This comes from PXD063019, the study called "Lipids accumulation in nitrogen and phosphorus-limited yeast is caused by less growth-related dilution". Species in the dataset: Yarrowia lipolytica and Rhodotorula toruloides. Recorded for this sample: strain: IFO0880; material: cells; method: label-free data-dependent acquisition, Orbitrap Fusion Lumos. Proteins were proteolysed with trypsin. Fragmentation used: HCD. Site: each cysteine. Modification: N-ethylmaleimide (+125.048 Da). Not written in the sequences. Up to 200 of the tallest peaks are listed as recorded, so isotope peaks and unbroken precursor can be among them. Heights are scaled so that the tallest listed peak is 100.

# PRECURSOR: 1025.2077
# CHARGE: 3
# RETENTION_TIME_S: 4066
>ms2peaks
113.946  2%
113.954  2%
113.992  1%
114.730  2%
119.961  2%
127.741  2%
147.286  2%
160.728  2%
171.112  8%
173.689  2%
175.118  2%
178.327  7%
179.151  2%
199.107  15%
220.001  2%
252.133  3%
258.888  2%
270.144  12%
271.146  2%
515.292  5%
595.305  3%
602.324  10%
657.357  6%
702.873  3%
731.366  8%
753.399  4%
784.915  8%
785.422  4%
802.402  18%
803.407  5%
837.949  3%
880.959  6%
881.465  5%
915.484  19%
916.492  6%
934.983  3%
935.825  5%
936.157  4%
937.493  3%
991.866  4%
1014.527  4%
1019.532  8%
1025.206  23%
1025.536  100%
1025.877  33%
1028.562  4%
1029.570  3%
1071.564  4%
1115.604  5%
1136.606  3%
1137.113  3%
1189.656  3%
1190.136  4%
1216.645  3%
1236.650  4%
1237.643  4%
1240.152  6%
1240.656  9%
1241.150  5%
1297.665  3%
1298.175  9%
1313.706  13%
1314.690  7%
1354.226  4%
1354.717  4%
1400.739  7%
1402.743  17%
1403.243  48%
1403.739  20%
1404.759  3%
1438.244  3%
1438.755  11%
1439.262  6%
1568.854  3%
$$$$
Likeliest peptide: TPAPLDTSVRPAPTTPASPTSILAESPTAAR
Confidence in the match: confident
Chemical formula: C133H221N37O46; Backbone bonds with an ion: 18 of 30; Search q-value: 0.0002; Protein match: BY PROTMAP: gi|472584887|gb|EMS22462.1| PH domain containing protein [Rhodosporidium toruloides NP11] gi|647400978|emb|CDR46885.1| RHTO0S13e02916g1_1 [Rhodosporidium toruloides] (FGENESH: predicted gene_18.13, A0A0K3CVZ1); Observed mass: 3072.601 Da
Ion assignments: [(175.118, "y1"), (515.292, "y5"), (602.324, "y6"), (731.366, "y7"), (802.402, "y8"), (915.484, "y9"), (1028.562, "y10"), (1115.604, "y11"), (1216.645, "y12"), (1313.706, "y13"), (657.357, "y13++"), (1400.739, "y14"), (784.915, "y16++"), (1240.152, "y25++"), (1297.665, "y26++"), (1354.226, "y27++"), (1402.743, "y28++"), (1438.244, "y29++"), (199.107, "b2"), (270.144, "b3"), (595.305, "b6"), (702.873, "b14++"), (753.399, "b15++"), (880.959, "b18++"), (1136.606, "b23++"), (1236.650, "b25++"), (252.133, "b3-H2O"), (1014.527, "b21-H2O++"), (1071.564, "b22-NH3++"), (171.112, "a2"), (1019.532, "prec-NH3+++"), (1025.206, "prec+++"), (271.146, "b3 isotope"), (785.422, "y16++ isotope"), (803.407, "y8 isotope"), (881.465, "b18++ isotope"), (916.492, "y9 isotope"), (1029.570, "y10 isotope"), (1137.113, "b23++ isotope"), (1240.656, "y25++ isotope"), (1241.150, "y25++ 2nd isotope"), (1298.175, "y26++ isotope"), (1354.717, "y27++ isotope"), (1403.243, "y28++ isotope"), (1403.739, "y28++ 2nd isotope")]